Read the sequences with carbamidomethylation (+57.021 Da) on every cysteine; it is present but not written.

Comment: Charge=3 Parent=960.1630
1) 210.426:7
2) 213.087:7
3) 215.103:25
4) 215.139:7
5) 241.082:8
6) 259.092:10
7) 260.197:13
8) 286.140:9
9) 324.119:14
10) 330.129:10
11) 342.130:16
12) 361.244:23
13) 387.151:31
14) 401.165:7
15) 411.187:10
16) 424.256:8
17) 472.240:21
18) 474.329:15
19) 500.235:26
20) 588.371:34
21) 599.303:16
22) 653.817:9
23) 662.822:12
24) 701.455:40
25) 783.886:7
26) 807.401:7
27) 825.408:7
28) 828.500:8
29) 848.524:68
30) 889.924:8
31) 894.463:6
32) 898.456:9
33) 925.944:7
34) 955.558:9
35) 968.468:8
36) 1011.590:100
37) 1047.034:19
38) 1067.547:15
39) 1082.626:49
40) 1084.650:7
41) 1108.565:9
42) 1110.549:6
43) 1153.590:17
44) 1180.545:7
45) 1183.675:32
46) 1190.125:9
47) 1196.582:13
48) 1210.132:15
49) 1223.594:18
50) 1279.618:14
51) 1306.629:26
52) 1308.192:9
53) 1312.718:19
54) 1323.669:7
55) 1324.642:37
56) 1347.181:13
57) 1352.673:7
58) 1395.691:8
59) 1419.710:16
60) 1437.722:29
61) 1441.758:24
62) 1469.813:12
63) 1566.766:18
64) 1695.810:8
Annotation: 260.197 [y2], 361.244 [y3], 474.329 [y4], 588.371 [y5], 701.455 [y6], 848.524 [y7], 1011.590 [y8], 1082.626 [y9], 1183.675 [y10], 1312.718 [y11], 1441.758 [y12], 1190.125 [y21 2+], 215.103 [b2], 330.129 [b3], 387.151 [b4], 500.235 [b5], 599.303 [b6], 1108.565 [b11], 1223.594 [b12], 1324.642 [b13], 662.822 [b13 2+], 1437.722 [b14], 1566.766 [b15], 783.886 [b15 2+], 1695.810 [b16], 1306.629 [b13-H2O], 653.817 [b13-H2O 2+], 1419.710 [b14-H2O], 889.924 [b17-H2O 2+], 472.240 [a5], 215.139 [int(IT)], 241.082 [int(EE-H2O)], 259.092 [int(EE)], 286.140 [int(DGI)]
Possible identities:
#1 DVDGIVITHGTDTIEETAYFLNLTLK: confident
Modified residues: none | Precursor error: +0.8 ppm | Bonds covered: 19 of 25 | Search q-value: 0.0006 | Source protein: Asparaginase (ansA, Q0KAG0) | Protein's organism: Cupriavidus necator | Measured neutral mass: 2877.467 Da | Termini: one end was not made by the enzyme

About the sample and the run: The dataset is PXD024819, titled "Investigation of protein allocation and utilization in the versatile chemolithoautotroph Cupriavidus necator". The analysed material came from Cupriavidus necator H16. Sample details: strain: H16 (DSM 428); genome: GCA_000009285.2; material: whole cells; setting: chemostat steady state; medium: minimal medium, ammonium limitation (fructose carbon source); dilution rate: 0.25 per hour. For digestion, trypsin was used. The fragmentation method was HCD, and the measurements were made on Q Exactive HF.